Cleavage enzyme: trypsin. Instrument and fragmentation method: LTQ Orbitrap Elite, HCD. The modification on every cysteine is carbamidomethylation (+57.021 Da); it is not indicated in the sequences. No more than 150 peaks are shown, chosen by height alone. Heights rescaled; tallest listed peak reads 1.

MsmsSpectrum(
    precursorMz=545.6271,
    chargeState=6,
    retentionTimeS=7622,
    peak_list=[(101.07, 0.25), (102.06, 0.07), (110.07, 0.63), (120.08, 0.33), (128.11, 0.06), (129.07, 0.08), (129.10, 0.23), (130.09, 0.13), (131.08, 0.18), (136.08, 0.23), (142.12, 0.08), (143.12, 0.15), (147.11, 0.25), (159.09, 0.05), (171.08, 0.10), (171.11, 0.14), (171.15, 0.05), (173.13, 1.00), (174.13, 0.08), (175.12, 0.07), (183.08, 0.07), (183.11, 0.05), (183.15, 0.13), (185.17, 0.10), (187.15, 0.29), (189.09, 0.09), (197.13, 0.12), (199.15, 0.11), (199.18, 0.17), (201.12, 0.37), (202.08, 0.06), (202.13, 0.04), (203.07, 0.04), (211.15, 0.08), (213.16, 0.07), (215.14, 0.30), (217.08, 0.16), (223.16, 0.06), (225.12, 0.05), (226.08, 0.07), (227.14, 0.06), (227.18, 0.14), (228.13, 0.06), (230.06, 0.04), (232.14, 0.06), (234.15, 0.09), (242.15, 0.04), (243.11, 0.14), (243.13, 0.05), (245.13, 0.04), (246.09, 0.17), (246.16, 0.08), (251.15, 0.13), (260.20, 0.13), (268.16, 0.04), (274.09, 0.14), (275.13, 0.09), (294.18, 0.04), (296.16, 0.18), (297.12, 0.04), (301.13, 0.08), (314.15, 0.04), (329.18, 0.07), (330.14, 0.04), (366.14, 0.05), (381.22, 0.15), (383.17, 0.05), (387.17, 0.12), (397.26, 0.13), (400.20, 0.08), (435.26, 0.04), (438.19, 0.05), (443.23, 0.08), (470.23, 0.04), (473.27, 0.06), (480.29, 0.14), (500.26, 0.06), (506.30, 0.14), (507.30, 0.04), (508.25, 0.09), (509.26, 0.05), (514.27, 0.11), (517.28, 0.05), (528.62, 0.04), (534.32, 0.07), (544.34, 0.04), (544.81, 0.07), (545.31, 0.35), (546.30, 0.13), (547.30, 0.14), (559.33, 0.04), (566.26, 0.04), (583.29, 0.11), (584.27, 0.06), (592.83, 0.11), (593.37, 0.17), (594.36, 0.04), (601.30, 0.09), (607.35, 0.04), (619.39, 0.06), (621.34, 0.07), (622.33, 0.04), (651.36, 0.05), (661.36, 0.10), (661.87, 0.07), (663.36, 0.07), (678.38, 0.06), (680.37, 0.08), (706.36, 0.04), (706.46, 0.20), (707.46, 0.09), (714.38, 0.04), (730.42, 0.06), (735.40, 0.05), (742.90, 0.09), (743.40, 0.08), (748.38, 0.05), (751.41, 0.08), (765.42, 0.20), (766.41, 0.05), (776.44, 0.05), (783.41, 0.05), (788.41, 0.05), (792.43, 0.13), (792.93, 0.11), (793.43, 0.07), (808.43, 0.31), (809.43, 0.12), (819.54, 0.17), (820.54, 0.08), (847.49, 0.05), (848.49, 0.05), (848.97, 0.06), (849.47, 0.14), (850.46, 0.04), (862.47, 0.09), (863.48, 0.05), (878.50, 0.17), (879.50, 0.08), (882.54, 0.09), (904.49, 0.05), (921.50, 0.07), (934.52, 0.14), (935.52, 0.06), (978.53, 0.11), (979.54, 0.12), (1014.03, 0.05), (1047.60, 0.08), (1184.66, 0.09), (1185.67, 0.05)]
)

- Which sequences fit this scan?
  #1 TVQNASISLITDSNQIVYHHLSAIEHHLK [very strong, 99%]

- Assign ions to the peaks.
    173.13 a(2)
  110.07 imm. H
  201.12 b(2)
  101.07 imm. Q
  147.11 y(1)
  129.10 y(1)-H2O
  136.08 imm. Y
  934.52 y(8)
  397.26 y(3)
  260.20 y(2)
  130.09 y(1)-NH3
  792.43 y(13)++
  583.29 b(6)-H2O
  514.27 b(5)
  792.93 y(13)++ isotope
  592.83 y(10)++
  661.36 y(11)++
  1184.66 y(10)
  742.90 y(12)++
  601.30 b(6)
  174.13 a(2) isotope
  743.40 y(12)++ isotope
  443.23 b(4)
  1047.60 y(9)
  400.20 VYH internal
  663.36 y(5)
  793.43 y(13)++ 2nd isotope
  329.18 b(3)
  102.06 imm. E
  661.87 y(11)++ isotope
  534.32 y(4)
  935.52 y(8) isotope
  584.27 b(6)-NH3
  848.97 y(14)++
  904.49 y(15)-NH3++
  1185.67 y(10) isotope
  183.11 b(2)-H2O
  776.44 y(6)
  848.49 y(7) isotope
  847.49 y(7)
  438.19 YHH internal
  528.62 y(13)+++
  714.38 b(7)
  314.15 QNA internal
  202.13 b(2) isotope

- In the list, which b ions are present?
  b2, b3, b4, b5, b6 and b7.